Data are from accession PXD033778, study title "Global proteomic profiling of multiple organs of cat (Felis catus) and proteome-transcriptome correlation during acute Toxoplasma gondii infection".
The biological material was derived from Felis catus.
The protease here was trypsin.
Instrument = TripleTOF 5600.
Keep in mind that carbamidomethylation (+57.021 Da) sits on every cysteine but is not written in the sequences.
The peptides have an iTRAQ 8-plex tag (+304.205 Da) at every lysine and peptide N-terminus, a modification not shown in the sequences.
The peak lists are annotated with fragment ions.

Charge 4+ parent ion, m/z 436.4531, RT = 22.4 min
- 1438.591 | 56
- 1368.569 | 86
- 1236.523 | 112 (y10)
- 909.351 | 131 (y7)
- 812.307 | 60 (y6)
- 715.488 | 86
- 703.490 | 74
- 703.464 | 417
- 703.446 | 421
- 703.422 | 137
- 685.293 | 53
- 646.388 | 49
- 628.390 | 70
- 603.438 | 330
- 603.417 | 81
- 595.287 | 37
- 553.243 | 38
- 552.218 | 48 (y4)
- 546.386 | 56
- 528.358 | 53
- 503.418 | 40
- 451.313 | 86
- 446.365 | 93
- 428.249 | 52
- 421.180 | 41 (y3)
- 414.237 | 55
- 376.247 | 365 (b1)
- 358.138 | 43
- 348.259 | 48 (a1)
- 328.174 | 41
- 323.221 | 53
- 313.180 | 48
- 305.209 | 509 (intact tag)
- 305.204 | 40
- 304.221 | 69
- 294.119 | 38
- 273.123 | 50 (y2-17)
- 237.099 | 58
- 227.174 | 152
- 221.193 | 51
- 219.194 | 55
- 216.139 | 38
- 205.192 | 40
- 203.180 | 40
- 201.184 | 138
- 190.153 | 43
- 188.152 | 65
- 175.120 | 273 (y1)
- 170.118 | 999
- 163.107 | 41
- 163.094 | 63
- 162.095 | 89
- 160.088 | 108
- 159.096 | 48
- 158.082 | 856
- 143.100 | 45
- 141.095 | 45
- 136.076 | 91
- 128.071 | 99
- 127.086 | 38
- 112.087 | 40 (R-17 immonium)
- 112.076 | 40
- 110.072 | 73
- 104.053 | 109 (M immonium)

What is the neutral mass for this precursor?
Neutral mass: 1741.783 Da; formula: (m/z − 1.00728) × 4.

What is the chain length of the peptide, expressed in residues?
12 residues in total.

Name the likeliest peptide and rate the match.
AMGNRPMEMMDR, 99%

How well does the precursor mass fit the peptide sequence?
The calculated m/z equals 436.4582; accordingly, the error equals -11.8 ppm.

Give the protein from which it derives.
Phosphodiesterase (PDE2A, A0ABI7ZMG5), residues 840 to 851.

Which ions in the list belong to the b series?
b1.